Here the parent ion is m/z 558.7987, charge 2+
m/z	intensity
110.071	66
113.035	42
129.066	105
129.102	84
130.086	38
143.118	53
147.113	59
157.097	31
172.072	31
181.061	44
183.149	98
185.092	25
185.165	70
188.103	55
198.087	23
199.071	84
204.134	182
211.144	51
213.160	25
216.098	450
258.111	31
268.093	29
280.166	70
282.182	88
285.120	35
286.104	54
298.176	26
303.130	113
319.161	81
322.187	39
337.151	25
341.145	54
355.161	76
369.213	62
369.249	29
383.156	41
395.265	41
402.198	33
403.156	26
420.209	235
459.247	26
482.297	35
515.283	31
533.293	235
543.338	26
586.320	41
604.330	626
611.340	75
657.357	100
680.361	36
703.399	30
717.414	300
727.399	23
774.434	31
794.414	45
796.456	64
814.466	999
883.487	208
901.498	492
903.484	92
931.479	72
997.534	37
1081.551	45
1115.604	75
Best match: TNSPIALTDGK (0.99)
Modified residues: none
Precursor error: +0.5 ppm
Matched intensity: 79%
Bonds covered: 9 of 10
Neutral mass: 1115.583 Da
Specificity: one end was not made by the enzyme
Stretches of unproven order: T1-N2
Fragment annotation:
147.113,y(1)
204.134,y(2)
319.161,y(3)
420.209,y(4)
533.293,y(5)
604.330,y(6)
717.414,y(7)
814.466,y(8)
901.498,y(9)
216.098,b(2)
303.130,b(3)
129.102,y(1)-H2O
130.086,y(1)-NH3
402.198,y(4)-H2O
515.283,y(5)-H2O
586.320,y(6)-H2O
796.456,y(8)-H2O
883.487,y(9)-H2O
997.534,y(10)-H2O
198.087,b(2)-H2O
199.071,b(2)-NH3
285.120,b(3)-H2O
286.104,b(3)-NH3
383.156,b(4)-NH3
680.361,b(7)-NH3
188.103,a(2)
157.097,int. SP-CO
183.149,int. PI-CO
185.092,int. SP
211.144,int. PI
280.166,int. SPI-H2O
282.182,int. PIA
298.176,int. SPI
369.213,int. SPIA
395.265,int. PIAL
611.340,int. PIALTD

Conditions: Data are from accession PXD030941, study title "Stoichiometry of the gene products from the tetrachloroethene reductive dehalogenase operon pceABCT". The proteins underwent trypsin digestion. For these measurements the instrument was Orbitrap Exploris 480.